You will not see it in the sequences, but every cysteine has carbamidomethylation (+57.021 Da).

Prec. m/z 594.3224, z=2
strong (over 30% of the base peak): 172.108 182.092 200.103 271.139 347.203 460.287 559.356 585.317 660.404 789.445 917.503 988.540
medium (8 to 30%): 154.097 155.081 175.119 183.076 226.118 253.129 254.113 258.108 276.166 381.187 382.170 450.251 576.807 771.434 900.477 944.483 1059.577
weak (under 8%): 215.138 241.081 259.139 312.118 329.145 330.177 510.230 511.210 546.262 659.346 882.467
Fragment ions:
y1 175.119
y2 276.166
y3 347.203
y4 460.287
y5 559.356
y6 660.404
y7 789.445
y8 917.503
y9 988.540
y10 1059.577
b2 200.103
b3 271.139
y2-NH3 259.139
y3-NH3 330.177
y7-H2O 771.434
y8-NH3 900.477
y8-H2O^2 450.251
b2-H2O 182.092
b2-NH3 183.076
b3-H2O 253.129
b3-NH3 254.113
b4-H2O 381.187
b4-NH3 382.170
b5-H2O 510.230
b5-NH3 511.210
a2 172.108
p-H2O^2 585.317
int. QE 258.108
int. AQE 329.145
First choice: QAAQETVLATR (99%)
Chemical formula: C49H86N16O18
Monoisotopic mass: 1186.6306 Da
Error: -0.3 ppm
Matched intensity: 88%
Cleavages seen: 10 of 10
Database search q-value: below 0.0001
Source protein: Type I secretion outer membrane protein, TolC family (SPO1240, Q5LU19)
Residues: 121-131
Organism: Ruegeria pomeroyi
Observed mass: 1186.630 Da
Order not shown by the fragments: none

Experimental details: Species in the dataset: Alteromonas macleodii and Ruegeria pomeroyi DSS-3. Experimental condition: strain: DSS-3; material: cells; medium: acetate. Enzymatic digestion was performed using trypsin. The experiment used Orbitrap Fusion as its mass spectrometer.